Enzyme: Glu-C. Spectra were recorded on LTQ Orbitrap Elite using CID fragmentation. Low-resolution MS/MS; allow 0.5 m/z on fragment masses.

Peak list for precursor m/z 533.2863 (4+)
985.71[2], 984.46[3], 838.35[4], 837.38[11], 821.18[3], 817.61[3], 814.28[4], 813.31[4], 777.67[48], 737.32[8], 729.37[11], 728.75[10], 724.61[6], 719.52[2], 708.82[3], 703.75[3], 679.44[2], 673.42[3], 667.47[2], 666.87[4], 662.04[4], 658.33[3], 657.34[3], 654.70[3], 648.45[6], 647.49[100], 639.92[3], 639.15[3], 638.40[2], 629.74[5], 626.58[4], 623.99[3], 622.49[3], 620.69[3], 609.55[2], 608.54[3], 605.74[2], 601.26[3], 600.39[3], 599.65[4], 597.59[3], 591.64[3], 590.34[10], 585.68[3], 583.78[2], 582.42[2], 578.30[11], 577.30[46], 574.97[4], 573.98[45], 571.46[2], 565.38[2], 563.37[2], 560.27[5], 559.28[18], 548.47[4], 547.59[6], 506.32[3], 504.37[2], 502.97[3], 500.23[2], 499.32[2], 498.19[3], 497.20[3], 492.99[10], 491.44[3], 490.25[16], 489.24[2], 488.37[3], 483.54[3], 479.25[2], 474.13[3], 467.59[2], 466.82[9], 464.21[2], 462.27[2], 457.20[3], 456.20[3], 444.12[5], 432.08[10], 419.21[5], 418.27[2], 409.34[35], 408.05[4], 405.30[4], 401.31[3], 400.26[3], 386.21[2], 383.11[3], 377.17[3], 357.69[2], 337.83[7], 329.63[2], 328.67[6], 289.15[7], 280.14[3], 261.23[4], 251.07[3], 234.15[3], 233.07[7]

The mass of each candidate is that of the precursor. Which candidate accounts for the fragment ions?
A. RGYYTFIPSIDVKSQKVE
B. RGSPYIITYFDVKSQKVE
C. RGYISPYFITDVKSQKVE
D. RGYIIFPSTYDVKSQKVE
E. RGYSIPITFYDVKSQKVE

Final answer: C, RGYISPYFITDVKSQKVE. Looking at matched b and y ions, we get 15 for A, 15 for B, 29 for C, 18 for D and 21 for E.

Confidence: 0.99
Matched peaks: 647.49 y11^2, 777.67 y13^2, 577.30 b5, 573.98 y10^2, 409.34 y7^2, 559.28 b5-18, 490.25 b4, 578.30 b5 13C, 729.37 y12^2, 837.38 b7, 492.99 b8^2, 590.34 y5, 432.08 y11^3, 466.82 y8^2, 838.35 b7 13C, 491.44 b4 13C, 984.46 b8, 377.17 b3